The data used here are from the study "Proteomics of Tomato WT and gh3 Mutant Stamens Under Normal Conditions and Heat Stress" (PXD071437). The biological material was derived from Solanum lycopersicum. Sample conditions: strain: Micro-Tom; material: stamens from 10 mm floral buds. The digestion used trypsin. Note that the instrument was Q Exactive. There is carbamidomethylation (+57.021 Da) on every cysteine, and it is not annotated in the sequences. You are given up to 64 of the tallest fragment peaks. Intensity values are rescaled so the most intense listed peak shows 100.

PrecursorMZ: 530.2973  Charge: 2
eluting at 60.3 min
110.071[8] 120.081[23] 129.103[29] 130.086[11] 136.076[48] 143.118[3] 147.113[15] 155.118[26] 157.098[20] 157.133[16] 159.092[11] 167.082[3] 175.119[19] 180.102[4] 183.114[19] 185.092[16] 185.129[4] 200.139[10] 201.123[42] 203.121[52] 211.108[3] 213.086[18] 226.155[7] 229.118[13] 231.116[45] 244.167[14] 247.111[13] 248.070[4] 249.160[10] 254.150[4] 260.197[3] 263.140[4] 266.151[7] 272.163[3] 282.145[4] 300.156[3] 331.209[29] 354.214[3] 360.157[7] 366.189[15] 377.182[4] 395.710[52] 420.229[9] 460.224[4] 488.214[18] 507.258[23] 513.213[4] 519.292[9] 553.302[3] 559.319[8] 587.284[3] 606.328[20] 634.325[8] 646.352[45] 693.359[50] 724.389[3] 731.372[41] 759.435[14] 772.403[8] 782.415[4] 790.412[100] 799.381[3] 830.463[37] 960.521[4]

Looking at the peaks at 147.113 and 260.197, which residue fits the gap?
The distance between the peaks is 113.084, which fits the residue mass of leucine or isoleucine (L/I), 113.084.

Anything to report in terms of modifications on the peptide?
No reportable modification.

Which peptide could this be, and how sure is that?
VGIPSVSCLK
Assignment confidence: 99%

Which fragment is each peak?
790.412 y7, 395.710 y7 2+, 693.359 y6, 129.103 a2, 507.258 y4, 606.328 y5, 157.098 b2, 147.113 y1, 130.086 y1-NH3, 420.229 y3, 772.403 y7-H2O, 460.224 internal VSCL, 960.521 y9, 260.197 y2